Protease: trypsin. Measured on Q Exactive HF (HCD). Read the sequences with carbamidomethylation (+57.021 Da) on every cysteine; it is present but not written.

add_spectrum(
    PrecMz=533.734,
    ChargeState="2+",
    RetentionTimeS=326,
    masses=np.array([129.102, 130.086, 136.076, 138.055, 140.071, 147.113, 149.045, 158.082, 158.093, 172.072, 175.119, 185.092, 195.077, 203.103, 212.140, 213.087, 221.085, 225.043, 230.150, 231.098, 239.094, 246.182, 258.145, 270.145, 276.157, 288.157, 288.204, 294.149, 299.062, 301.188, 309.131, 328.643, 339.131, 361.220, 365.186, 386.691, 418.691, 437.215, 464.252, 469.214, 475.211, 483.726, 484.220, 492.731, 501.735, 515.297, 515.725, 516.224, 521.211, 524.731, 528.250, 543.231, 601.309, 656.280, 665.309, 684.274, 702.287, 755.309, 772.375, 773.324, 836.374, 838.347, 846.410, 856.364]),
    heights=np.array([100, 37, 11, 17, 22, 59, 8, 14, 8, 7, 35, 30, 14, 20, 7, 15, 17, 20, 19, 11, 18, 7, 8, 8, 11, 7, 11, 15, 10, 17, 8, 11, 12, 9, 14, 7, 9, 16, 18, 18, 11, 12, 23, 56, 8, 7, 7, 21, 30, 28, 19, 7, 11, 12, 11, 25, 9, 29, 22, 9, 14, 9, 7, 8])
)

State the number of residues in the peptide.
A total of 9 residues.

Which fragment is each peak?
147.113 y1 | 294.149 y2 | 365.186 y3 | 528.250 y4 | 665.309 y5 | 836.374 y7 | 418.691 y7^2+ | 469.214 y8^2+ | 231.098 b2 | 702.287 b6 | 773.324 b7 | 129.102 y1-H2O | 130.086 y1-NH3 | 230.150 y2-CH4SO | 301.188 y3-CH4SO | 464.252 y4-CH4SO | 601.309 y5-CH4SO | 772.375 y7-CH4SO | 386.691 y7-CH4SO^2+ | 437.215 y8-CH4SO^2+ | 213.087 b2-H2O | 521.211 b5-H2O | 684.274 b6-H2O | 755.309 b7-H2O | 856.364 b8-CH4SO | 203.103 a2 | 501.735 precursor-CH4SO^2+ | 524.731 precursor-H2O^2+ | 309.131 internal GNH | 136.076 immonium Y

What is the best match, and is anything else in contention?
ETGNHYAM(ox)K (confident, 99%)

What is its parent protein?
cAMP-dependent protein kinase catalytic subunit alpha (PRKACA, P17612), residues 65 to 73.

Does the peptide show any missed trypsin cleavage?
No, none.

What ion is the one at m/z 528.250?
Ion: y4. m/z: 528.250. Corresponds to the last 4 residues (YAMK), charge 1+.